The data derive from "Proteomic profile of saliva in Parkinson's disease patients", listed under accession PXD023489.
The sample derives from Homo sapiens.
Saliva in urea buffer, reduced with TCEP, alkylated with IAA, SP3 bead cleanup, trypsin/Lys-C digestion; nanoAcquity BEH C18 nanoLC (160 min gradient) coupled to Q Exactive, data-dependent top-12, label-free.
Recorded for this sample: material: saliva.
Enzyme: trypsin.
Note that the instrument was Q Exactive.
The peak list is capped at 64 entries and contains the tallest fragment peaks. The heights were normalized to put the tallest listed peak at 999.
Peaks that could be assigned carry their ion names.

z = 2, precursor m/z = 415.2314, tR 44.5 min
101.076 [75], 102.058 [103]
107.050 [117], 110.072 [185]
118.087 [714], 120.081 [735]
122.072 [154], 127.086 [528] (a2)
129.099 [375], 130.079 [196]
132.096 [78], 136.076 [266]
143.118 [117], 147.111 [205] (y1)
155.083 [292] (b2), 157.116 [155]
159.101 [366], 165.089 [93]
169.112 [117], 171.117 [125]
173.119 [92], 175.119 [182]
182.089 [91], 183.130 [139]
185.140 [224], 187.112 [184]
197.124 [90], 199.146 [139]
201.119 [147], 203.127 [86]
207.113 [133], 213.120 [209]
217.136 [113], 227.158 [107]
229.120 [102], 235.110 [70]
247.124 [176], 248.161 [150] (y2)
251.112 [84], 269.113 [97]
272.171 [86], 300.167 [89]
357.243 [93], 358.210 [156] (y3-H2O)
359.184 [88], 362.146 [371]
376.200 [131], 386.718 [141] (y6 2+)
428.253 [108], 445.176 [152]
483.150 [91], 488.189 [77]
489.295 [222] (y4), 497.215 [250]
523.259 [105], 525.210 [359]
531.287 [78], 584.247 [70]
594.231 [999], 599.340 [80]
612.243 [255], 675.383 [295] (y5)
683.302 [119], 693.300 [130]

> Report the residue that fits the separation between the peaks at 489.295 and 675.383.
Gap 186.088: tryptophan (W), residue mass 186.079.

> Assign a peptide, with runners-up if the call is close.
GPWIQTK
Conf.: 98%

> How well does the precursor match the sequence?
Using the theoretical m/z of 415.2320, one obtains an error of -1.4 ppm.

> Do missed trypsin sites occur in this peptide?
The peptide contains none.

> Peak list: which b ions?
b2.

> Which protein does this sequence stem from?
Alpha-actinin-1 (ACTN1, P12814), residues 643 to 649; number of other genes with the same peptide: 1.